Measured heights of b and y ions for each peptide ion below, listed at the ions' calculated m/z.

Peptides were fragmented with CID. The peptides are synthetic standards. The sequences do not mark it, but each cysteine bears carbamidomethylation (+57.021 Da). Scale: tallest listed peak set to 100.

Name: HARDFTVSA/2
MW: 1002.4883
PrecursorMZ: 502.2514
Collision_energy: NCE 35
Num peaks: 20
177.087 7 y(2)+
209.103 2 b(2)+
276.155 2 y(3)+
314.154 1 b(5)++
364.677 10 b(6)++
365.204 10 b(3)+
377.203 1 y(4)+
398.203 3 y(7)++
414.212 62 b(7)++
433.722 1 y(8)++
457.728 100 b(8)++
480.231 32 b(4)+
524.271 2 y(5)+
627.300 3 b(5)+
639.298 2 y(6)+
728.347 7 b(6)+
795.400 4 y(7)+
827.416 22 b(7)+
866.437 4 y(8)+
914.448 1 b(8)+

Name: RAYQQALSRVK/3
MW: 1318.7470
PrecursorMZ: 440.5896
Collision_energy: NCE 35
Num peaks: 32
147.113 4 y(1)+
196.108 1 b(3)++
201.645 1 y(3)++
228.146 6 b(2)+
245.161 3 y(4)++
246.181 10 y(2)+
260.137 30 b(4)++
301.703 22 y(5)++
324.167 41 b(5)++
337.221 24 y(6)++
359.685 26 b(6)++
391.209 30 b(3)+
401.251 5 y(7)++
402.282 8 y(3)+
416.227 3 b(7)++
459.743 1 b(8)++
465.280 1 y(8)++
489.314 79 y(4)+
519.267 43 b(4)+
537.794 16 b(9)++
546.812 6 y(9)++
582.330 2 y(10)++
587.328 22 b(10)++
602.398 100 y(5)+
647.326 38 b(5)+
673.436 42 y(6)+
718.363 25 b(6)+
801.494 5 y(7)+
831.447 1 b(7)+
918.479 1 b(8)+
929.553 1 y(8)+
1092.616 1 y(9)+

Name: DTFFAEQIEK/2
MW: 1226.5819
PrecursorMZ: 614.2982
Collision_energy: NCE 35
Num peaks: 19
217.082 7 b(2)+
276.155 10 y(2)+
359.193 1 y(6)++
364.150 20 b(3)+
389.239 12 y(3)+
432.727 3 y(7)++
506.261 86 y(8)++
511.219 26 b(4)+
517.298 19 y(4)+
556.785 6 y(9)++
582.256 29 b(5)+
646.341 49 y(5)+
711.298 14 b(6)+
717.378 100 y(6)+
839.357 8 b(7)+
864.446 94 y(7)+
952.441 16 b(8)+
1011.515 35 y(8)+
1081.484 25 b(9)+

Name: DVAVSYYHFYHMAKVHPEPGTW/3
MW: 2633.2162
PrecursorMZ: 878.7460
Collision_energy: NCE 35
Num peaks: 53
286.140 6 b(3)+
306.145 2 y(2)+
363.166 1 y(3)+
385.208 3 b(4)+
412.190 1 y(7)++
460.219 24 y(4)+
468.217 1 b(8)++
472.240 1 b(5)+
561.291 1 y(10)++
589.262 1 y(5)+
623.282 1 b(10)++
626.811 1 y(11)++
635.304 1 b(6)+
686.314 12 y(6)+
691.812 4 b(11)++
695.340 2 y(12)++
757.332 3 b(12)++
776.872 2 y(13)++
792.851 4 b(13)++
798.367 2 b(7)+
823.373 4 y(7)+
850.406 5 y(14)++
856.898 5 b(14)++
906.432 4 b(15)++
918.936 11 y(15)++
922.442 3 y(8)+
935.426 2 b(8)+
974.962 35 b(16)++
1000.467 16 y(16)++
1023.488 6 b(17)++
1050.537 3 y(9)+
1081.999 25 y(17)++
1082.494 25 b(9)+
1088.010 89 b(18)++
1121.574 4 y(10)+
1125.515 100 y(18)++
1136.536 1 b(19)++
1165.047 3 b(20)++
1175.049 30 y(19)++
1210.568 49 y(20)++
1215.570 9 b(21)++
1245.557 2 b(10)+
1252.614 3 y(11)+
1382.616 1 b(11)+
1389.673 1 y(12)+
1513.657 1 b(12)+
1552.737 1 y(13)+
1584.694 1 b(13)+
1699.805 1 y(14)+
1712.789 1 b(14)+
1811.857 1 b(15)+
1836.864 1 y(15)+
1948.916 1 b(16)+

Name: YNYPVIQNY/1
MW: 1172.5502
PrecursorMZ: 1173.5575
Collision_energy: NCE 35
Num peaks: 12
424.183 4 y(3)+
441.177 3 b(3)+
537.267 7 y(4)+
538.230 1 b(4)+
636.335 1 y(5)+
637.298 10 b(5)+
733.388 100 y(6)+
750.382 32 b(6)+
878.441 29 b(7)+
896.451 46 y(7)+
992.484 21 b(8)+
1010.494 2 y(8)+

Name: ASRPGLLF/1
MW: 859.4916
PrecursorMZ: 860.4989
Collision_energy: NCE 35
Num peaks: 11
279.170 2 y(2)+
315.178 48 b(3)+
392.254 1 y(3)+
412.230 2 b(4)+
449.276 1 y(4)+
469.252 6 b(5)+
546.329 83 y(5)+
582.336 30 b(6)+
695.420 100 b(7)+
702.430 13 y(6)+
789.462 7 y(7)+

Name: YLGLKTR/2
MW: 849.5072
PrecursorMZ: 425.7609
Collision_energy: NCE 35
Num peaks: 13
259.176 1 y(4)++
276.167 8 y(2)+
277.155 22 b(2)+
288.181 39 b(5)++
334.176 14 b(3)+
338.705 1 b(6)++
404.262 28 y(3)+
447.260 2 b(4)+
517.346 9 y(4)+
574.367 100 y(5)+
575.355 47 b(5)+
676.403 1 b(6)+
687.451 7 y(6)+